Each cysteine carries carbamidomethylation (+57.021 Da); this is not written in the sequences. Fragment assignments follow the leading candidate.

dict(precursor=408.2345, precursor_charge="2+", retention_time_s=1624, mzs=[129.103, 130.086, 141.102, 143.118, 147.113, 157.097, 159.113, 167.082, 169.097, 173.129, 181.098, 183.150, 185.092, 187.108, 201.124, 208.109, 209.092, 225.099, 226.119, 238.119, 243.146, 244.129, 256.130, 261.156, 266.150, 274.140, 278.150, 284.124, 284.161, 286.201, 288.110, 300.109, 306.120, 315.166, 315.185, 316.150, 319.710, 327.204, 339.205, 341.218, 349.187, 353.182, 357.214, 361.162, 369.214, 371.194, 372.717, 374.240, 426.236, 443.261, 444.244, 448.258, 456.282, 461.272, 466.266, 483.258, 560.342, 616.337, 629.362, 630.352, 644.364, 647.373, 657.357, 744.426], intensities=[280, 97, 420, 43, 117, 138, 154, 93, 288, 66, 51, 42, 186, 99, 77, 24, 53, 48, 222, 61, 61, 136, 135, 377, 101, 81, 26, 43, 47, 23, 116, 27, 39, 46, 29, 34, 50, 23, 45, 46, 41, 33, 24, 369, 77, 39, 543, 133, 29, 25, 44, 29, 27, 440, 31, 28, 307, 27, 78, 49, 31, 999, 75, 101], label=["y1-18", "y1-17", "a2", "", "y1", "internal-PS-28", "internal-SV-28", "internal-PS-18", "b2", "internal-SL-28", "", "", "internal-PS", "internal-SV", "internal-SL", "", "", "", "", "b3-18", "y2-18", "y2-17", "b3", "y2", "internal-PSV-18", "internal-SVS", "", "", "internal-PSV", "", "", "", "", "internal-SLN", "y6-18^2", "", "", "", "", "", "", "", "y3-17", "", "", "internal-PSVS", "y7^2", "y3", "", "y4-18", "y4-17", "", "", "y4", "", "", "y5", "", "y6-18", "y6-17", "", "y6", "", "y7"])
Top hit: APSVSLNK (prob. 0.99)
Modified residues: none | Monoisotopic mass: 814.4549 Da | Precursor error: -0.5 ppm | Intensity explained: 77% | Backbone bonds with an ion: 7 of 7 | Organism: Homo sapiens | Neutral mass: 814.454 Da | Order not shown by the fragments: none

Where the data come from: Species: Homo sapiens. Ions fragmented via HCD.